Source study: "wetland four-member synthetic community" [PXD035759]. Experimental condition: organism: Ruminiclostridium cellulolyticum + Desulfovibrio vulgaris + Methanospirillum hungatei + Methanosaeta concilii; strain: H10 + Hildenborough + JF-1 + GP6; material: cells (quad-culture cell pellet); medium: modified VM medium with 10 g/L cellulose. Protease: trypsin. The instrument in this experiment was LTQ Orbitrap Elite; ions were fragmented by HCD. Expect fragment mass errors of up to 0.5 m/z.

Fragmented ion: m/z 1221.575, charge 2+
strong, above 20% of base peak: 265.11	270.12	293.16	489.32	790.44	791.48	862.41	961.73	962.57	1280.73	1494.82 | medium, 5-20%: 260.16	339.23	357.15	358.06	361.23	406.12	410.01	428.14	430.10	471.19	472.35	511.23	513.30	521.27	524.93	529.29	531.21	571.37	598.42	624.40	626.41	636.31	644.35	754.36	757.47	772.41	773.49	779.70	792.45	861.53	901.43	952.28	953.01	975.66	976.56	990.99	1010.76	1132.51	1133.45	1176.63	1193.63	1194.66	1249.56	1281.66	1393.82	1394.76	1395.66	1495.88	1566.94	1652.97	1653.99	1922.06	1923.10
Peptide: YELDPGDSATLSW[+31.9898]NAPGFQTIK (high)
Formula: C109H160N26O38 | Theoretical neutral mass: 2441.1387 Da | Explained intensity: 55% | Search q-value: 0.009 | Organism: Ruminiclostridium cellulolyticum | Observed mass: 2441.135 Da | Order taken from the database: Y1-E2, P5-D7, S8-A9, A15-G17, I21-K22
Peak assignments: 260.16 y2, 265.11 a2, 293.16 b2, 361.23 y3, 406.12 b3, 489.32 y4, 521.27 b4, 636.31 y5, 772.41 b7-H2O, 773.49 y7-NH3, 790.44 y7 or b7, 861.53 y8, 961.73 y18(2+), 975.66 y9, 1176.63 y10-NH3, 1193.63 y10, 1194.66 y10 13C, 1249.56 b12, 1280.73 y11, 1281.66 y11 13C, 1393.82 y12, 1494.82 y13, 1495.88 y13 13C, 1652.97 y15, 1653.99 y15 13C, 1922.06 y18, 1923.10 y18 13C